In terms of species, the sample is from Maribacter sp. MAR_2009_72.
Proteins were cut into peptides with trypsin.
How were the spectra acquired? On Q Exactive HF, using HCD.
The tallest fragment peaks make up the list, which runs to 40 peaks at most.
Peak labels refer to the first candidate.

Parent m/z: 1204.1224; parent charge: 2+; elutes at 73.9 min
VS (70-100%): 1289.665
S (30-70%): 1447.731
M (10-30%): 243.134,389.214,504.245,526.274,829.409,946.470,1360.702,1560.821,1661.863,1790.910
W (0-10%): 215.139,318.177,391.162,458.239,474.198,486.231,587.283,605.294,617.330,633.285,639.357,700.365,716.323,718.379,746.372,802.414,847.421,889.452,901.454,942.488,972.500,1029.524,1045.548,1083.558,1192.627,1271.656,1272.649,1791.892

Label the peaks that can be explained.
y12 = 1289.665; y14 = 1447.731; y13 = 1360.702; y9 = 946.470; y5 = 526.274; y15 = 1560.821; y16 = 1661.863; b2 = 243.134; b8-H2O = 829.409; y17 = 1790.910; y4 = 389.214; b8 = 847.421; y6 = 639.357; y10 = 1045.548; y12-NH3 = 1272.649; y3 = 318.177; int(GGFE) = 391.162; y12-H2O = 1271.656; b9-H2O = 942.488; b7 = 746.372; a7 = 718.379; a2 = 215.139; y8 = 889.452; b6 = 617.330; y7 = 802.414; b10-H2O = 1029.524

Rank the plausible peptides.
IEIGGFETLSAPFVGSYIHAGNK
Confidence: secure
Lower-ranked matches: -

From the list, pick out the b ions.
b2, b6, b7 and b8.

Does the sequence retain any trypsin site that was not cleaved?
The peptide contains none.

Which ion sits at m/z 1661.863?
The identity of the m/z 1661.863 peak is y16: the last 16 residues (TLSAPFVGSYIHAGNK), charge 1+.

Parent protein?
Elongation factor Ts (tsf, A0ABY0USL9, Maribacter dokdonensis), residues 136 to 158.